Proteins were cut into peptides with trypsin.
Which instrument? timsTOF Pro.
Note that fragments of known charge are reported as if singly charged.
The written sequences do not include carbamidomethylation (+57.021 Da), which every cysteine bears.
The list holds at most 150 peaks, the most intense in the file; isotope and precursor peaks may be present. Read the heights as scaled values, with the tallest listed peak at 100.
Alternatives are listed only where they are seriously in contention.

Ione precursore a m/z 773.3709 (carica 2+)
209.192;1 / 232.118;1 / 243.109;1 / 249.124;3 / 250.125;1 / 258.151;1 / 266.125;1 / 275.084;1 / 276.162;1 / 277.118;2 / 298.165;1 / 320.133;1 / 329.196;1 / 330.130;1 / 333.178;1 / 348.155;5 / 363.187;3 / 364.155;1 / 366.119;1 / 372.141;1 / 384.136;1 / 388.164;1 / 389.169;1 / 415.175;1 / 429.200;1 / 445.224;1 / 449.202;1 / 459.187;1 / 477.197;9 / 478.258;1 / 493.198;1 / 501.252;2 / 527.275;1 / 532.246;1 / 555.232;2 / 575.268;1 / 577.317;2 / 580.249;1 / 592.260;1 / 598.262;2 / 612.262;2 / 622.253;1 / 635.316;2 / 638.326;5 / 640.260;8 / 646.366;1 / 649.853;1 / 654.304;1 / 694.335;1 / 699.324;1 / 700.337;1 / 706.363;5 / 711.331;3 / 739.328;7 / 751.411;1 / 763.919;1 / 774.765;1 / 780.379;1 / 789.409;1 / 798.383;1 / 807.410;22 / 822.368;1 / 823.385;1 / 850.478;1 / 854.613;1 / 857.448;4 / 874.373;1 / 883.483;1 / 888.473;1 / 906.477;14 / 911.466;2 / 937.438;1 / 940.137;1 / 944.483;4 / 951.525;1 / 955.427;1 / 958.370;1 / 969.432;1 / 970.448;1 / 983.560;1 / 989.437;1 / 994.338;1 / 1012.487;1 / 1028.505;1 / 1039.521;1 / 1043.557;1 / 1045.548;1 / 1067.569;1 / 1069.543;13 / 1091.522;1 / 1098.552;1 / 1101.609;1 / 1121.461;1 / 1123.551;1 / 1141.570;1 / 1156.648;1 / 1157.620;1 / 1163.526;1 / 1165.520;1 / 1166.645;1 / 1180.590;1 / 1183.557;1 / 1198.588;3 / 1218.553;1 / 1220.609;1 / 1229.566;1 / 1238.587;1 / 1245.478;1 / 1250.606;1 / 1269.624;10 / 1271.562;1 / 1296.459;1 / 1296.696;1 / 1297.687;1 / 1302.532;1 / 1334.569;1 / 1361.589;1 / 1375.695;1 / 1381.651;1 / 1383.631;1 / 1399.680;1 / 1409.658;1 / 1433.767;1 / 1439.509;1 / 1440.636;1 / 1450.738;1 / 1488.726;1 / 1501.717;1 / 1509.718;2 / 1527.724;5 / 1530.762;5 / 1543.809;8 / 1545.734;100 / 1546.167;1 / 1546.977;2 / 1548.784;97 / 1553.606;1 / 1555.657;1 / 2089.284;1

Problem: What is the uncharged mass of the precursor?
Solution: M = (m/z − 1.00728) × 2 = 1544.727 Da.

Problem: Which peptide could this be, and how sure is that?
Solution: FEAEYVTEK[hydroxyisobutyryl]SEK - highly likely

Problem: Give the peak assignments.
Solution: precursor at 1545.734 | y6 at 807.410 | y7 at 906.477 | y8 at 1069.543 | y10 at 1269.624 | b4 at 477.197 | b5 at 640.260 | b6 at 739.328 | y5 at 706.363 | b3 at 348.155 | y9 at 1198.588 | y3 at 363.187 | a2 at 249.124 | a6 at 711.331 | a5 at 612.262 | b2 at 277.118 | y4 at 577.317 | y10(2+) at 635.316 | a4 at 449.202 | b5-18 at 622.253 | b4-18 at 459.187 | y7-18 at 888.473 | y7-17(2+) at 445.224 | b9 at 1183.557 | b7-18 at 822.368 | int. EAE at 330.130 | a2 13C at 250.125

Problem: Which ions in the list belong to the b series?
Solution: b2, b3, b4, b5, b6 and b9.